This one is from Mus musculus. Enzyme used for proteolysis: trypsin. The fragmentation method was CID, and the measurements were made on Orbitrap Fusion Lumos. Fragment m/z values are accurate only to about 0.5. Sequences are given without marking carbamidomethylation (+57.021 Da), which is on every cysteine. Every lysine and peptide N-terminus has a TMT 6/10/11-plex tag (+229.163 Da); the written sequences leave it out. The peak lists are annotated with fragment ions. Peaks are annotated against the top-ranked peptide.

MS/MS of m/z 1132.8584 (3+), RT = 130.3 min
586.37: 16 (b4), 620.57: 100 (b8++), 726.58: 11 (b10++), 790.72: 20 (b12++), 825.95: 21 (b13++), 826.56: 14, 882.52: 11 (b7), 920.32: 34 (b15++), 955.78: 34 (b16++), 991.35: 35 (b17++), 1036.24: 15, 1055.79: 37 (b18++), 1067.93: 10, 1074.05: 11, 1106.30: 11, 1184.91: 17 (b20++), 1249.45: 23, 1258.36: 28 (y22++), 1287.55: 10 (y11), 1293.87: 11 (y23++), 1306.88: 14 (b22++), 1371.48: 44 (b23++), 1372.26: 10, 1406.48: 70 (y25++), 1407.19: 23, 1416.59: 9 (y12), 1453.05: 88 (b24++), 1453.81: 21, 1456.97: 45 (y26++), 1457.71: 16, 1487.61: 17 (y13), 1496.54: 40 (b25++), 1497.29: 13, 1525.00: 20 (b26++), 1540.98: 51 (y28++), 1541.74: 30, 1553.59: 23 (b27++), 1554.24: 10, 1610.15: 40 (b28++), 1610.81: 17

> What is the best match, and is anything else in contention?
SPATPQAKPDGAAGMAAEEEEDEYSGGLC (confidence 0.99)

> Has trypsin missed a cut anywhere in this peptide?
Zero.

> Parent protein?
Gamma-soluble NSF attachment protein (Napg, Q9CWZ7), residues 284 to 312.

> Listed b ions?
b4, b7, b8, b10, b12, b13, b15, b16, b17, b18, b20, b22, b23, b24, b25, b26, b27 and b28.

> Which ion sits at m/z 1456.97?
m/z 1456.97, ion y26++, the last 26 residues (TPQAKPDGAAGMAAEEEEDEYSGGLC), charge 2+.